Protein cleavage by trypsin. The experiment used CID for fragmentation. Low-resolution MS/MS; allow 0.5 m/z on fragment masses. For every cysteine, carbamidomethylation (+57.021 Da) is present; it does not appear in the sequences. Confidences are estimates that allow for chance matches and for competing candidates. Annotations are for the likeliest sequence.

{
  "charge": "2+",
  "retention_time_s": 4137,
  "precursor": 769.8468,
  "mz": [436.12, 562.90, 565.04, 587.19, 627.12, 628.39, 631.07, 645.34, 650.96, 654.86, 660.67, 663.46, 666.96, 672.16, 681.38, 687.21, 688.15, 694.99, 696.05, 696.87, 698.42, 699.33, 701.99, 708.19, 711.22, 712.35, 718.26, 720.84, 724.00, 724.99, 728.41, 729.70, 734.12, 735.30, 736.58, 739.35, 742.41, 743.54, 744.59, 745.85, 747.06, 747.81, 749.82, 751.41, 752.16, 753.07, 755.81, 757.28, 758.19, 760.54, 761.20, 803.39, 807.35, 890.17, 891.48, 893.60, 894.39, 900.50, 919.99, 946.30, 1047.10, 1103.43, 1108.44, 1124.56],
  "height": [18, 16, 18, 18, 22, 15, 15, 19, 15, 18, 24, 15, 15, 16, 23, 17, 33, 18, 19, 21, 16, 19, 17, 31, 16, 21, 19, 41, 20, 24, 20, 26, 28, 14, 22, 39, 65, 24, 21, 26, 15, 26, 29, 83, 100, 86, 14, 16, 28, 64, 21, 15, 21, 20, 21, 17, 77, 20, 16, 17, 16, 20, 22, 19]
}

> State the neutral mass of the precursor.
From (m/z − 1.00728) × 2 we get 1537.679 Da.

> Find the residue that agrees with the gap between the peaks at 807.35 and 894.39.
Subtraction gives 87.04, which matches the residue mass of serine (S) (87.03).

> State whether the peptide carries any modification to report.
Modifications to report: none.

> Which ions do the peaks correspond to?
436.12: y4, 807.35: y7, 894.39: y8, 1108.44: y10, 645.34: b6, 1103.43: b10, 627.12: b6-H2O, 760.54: prec-H2O²⁺

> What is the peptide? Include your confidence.
1) DDAETISELESMAK [0.99]

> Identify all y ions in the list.
y4, y7, y8 and y10.

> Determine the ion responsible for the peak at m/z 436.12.
m/z 436.12 is identified as y4, representing the last 4 residues (SMAK), charge 1+.